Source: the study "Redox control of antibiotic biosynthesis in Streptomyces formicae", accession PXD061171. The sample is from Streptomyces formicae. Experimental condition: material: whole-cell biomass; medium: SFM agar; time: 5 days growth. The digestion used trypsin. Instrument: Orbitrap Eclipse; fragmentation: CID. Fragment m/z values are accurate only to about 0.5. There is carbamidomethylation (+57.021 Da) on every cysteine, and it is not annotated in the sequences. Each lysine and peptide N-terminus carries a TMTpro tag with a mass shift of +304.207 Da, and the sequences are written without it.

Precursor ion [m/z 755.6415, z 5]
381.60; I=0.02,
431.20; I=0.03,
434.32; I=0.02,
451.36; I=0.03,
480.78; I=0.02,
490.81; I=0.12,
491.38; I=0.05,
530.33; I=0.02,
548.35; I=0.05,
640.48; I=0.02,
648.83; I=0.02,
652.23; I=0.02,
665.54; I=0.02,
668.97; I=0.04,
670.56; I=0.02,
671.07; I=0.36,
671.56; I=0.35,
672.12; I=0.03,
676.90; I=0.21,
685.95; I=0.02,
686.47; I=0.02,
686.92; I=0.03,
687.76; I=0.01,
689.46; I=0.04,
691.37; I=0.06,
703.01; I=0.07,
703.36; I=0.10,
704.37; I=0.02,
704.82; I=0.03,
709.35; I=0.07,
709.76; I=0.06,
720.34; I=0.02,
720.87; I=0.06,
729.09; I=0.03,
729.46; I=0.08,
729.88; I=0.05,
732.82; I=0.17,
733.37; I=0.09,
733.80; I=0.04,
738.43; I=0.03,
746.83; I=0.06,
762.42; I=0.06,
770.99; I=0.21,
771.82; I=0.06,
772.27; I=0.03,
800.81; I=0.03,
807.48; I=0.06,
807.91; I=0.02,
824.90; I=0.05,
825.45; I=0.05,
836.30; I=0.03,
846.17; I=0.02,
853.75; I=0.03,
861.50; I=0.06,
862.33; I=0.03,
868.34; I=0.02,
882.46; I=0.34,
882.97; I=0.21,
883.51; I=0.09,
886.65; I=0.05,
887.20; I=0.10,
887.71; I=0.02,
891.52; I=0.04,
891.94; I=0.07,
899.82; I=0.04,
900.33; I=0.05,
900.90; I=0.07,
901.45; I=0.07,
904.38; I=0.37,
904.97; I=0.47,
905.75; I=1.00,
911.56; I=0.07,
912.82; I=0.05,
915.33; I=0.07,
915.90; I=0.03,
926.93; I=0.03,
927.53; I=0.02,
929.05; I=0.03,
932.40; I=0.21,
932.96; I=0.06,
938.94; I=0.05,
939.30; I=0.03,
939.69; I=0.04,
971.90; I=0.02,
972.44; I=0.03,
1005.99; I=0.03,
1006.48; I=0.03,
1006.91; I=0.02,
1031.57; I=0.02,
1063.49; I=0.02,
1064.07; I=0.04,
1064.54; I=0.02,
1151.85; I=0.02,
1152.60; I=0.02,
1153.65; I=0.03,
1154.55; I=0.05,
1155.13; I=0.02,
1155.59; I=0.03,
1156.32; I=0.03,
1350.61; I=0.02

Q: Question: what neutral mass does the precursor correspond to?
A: The value is 3773.171 Da, the product of (m/z − 1.00728) and 5.

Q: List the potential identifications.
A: EAADAVVAANKDGGKPAGSGDKPK
Match confidence: 99%
Next best: none

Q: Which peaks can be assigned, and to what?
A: 451.36 y1; 490.81 y3^2; 671.07 y12^3; 691.37 b4; 732.82 y9^2; 762.42 b5; 770.99 b15^3; 861.50 b6; 862.33 b6+i; 882.46 b12^2; 932.40 b21^3 or a7; 1031.57 b8

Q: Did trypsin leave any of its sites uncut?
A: Cleavage was missed after K11, for a total of 1.

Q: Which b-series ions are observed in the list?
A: b4, b5, b6, b8, b12 and b15.

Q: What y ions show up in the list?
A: y1, y3, y9 and y12.

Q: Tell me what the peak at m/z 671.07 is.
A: You are looking at y12^3 at m/z 671.07, which corresponds to the last 12 residues (GGKPAGSGDKPK), charge 3+.